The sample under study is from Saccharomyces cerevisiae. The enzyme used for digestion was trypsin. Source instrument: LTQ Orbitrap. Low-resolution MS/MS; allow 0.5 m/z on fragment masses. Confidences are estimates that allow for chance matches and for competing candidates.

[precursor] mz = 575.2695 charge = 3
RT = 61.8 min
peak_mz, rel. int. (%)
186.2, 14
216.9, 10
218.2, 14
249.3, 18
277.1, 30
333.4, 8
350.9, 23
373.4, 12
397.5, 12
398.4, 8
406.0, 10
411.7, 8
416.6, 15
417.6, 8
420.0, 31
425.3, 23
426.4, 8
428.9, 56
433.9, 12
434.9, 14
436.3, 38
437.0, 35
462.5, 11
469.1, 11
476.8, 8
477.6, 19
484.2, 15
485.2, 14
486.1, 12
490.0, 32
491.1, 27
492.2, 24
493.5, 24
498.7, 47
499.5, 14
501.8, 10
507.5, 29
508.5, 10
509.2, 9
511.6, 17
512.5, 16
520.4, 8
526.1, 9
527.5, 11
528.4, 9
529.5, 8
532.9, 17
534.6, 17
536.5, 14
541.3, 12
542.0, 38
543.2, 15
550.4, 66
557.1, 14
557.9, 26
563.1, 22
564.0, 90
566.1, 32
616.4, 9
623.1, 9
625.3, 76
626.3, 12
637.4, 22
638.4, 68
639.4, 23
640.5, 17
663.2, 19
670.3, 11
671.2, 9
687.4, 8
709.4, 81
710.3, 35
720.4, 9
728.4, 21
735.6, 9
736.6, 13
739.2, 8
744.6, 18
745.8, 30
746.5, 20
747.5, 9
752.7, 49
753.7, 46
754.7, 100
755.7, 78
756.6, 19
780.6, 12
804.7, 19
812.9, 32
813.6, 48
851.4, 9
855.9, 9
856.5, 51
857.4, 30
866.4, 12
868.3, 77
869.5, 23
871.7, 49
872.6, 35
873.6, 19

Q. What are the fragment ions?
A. y_3 = 333.4 | b_7²⁺ = 428.9 | y_7²⁺ = 434.9 | y_4 = 462.5 | b_8-H2O²⁺ = 476.8 | y_8²⁺ = 498.7 | b_9²⁺ = 550.4 | y_5 = 625.3 | y_5+i = 626.3 | b_6 = 728.4 | y_12²⁺ = 754.7 | b_7 = 856.5 | b_7+i = 857.4 | y_7 = 868.3

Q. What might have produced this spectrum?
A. SEFHNIQNEYESVK
Confidence: 99%

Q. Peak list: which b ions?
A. b6, b7 and b9.

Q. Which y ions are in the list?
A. y3, y4, y5, y7, y8 and y12.

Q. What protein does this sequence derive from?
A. Protein FMP32, mitochondrial (FMP32, P43557), residues 103 to 116.

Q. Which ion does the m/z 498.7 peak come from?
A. Peak m/z 498.7 -> y_8²⁺: the last 8 residues (QNEYESVK), charge 2+.